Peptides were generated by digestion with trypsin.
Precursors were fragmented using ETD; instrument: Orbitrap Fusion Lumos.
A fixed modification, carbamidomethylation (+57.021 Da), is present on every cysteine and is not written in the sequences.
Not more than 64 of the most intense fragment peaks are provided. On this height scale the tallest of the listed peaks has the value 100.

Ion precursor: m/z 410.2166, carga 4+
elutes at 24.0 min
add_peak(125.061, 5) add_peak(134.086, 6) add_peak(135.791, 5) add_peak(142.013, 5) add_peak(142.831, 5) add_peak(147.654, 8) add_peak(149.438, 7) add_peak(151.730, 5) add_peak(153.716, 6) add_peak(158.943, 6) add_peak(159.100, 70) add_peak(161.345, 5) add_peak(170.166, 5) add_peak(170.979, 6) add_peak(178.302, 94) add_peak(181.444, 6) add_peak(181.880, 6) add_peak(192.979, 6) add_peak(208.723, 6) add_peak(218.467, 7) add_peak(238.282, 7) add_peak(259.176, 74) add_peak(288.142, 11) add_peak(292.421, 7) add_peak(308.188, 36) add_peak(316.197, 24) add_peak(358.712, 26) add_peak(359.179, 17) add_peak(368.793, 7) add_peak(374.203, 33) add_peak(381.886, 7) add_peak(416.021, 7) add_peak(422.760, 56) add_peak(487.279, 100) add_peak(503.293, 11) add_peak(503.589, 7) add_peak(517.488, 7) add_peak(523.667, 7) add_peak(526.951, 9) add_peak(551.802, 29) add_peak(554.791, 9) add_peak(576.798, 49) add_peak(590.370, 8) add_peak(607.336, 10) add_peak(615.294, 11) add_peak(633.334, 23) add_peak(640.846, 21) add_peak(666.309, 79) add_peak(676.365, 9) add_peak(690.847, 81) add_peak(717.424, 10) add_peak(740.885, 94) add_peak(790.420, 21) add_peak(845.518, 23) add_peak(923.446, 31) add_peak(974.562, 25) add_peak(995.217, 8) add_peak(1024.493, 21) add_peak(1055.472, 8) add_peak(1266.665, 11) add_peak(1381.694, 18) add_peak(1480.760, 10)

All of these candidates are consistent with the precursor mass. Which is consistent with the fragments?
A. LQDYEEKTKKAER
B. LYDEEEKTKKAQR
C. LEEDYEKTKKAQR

A
Matches (c and z ions) = 21 for A, 4 for B and 4 for C.

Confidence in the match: 0.99
Marked peaks: [(503.293, "y(4)+"), (159.100, "z(1)+"), (288.142, "z(2)+"), (359.179, "z(3)+"), (487.279, "z(4)+"), (308.188, "z(5)++"), (358.712, "z(6)++"), (422.760, "z(7)++"), (551.802, "z(9)++"), (633.334, "z(10)++"), (690.847, "z(11)++"), (503.589, "z(12)+++"), (259.176, "c(2)+"), (374.203, "c(3)+"), (666.309, "c(5)+"), (923.446, "c(7)+"), (1024.493, "c(8)+"), (576.798, "c(9)++"), (640.846, "c(10)++"), (676.365, "c(11)++"), (1480.760, "c(12)+"), (740.885, "c(12)++"), (717.424, "z(6)+H+"), (845.518, "z(7)+H+"), (974.562, "z(8)+H+"), (1266.665, "z(10)+H+"), (1381.694, "z(11)+H+")]